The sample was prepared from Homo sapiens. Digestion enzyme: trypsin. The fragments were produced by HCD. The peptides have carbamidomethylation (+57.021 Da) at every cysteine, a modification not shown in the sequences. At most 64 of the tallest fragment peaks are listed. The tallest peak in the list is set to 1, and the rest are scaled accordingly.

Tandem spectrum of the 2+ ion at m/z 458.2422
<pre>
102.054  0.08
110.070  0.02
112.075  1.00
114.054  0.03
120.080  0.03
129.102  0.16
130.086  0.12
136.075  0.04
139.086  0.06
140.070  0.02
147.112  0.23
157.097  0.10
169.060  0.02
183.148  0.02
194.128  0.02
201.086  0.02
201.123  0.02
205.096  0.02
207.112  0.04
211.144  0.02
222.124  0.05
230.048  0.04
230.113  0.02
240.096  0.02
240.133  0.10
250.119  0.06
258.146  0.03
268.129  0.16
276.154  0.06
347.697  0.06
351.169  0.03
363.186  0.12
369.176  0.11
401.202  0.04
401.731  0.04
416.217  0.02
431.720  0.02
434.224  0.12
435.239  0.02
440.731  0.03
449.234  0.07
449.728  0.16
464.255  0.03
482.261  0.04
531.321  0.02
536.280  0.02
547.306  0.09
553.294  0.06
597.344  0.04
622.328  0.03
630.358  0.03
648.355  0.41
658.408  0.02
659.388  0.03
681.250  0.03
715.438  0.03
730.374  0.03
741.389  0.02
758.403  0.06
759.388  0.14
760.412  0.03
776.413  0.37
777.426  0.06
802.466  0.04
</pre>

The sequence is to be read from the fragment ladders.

Neutral precursor mass: 914.470 Da, from m/z 458.2422 at charge 2+.

Beginning at water plus a proton (19.018), read the y ions from the C-terminus:
y1 147.112: +128.094 = K
y2 276.154: +129.042 = E
y3 363.186: +87.032 = S
y4 434.224: +71.038 = A
y5 547.306: +113.082 = L/I
y6 648.355: +101.049 = T
y7 776.413: +128.058 = Q
Between the last y ion and the whole peptide (MH+): 139.06 = P with the terminal +42.01

b series (read from the N-terminus; start 1.007, a proton):
b1 140.070: +139.063 = P with the terminal +42.01
b2 268.129: +128.059 = Q
b3 369.176: +101.047 = T
b4 482.261: +113.085 = L/I
b5 553.294: +71.033 = A
Difference between MH+ less water and the last b ion: 344.17 = an unread stretch

The peptide assignment is (ac)-PQTLASEK, for which the calculated mass is 914.471 Da. The masses do not tell L from I, so that choice is not read from the ladders.

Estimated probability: 0.99
Assigned peaks:
m/z 147.11: y1
m/z 276.15: y2
m/z 363.19: y3
m/z 434.22: y4
m/z 547.31: y5
m/z 648.36: y6
m/z 776.41: y7
m/z 140.07: b1
m/z 268.13: b2
m/z 369.18: b3
m/z 482.26: b4
m/z 553.29: b5
m/z 129.10: y1-H2O
m/z 130.09: y1-NH3
m/z 258.15: y2-H2O
m/z 416.22: y4-H2O
m/z 758.40: y7-H2O
m/z 759.39: y7-NH3
m/z 250.12: b2-H2O
m/z 351.17: b3-H2O
m/z 112.08: a1
m/z 240.13: a2
m/z 449.23: p-H2O(2+)
m/z 449.73: p-NH3(2+)
m/z 230.11: internal-QT
m/z 401.20: internal-LASE
m/z 102.05: E immonium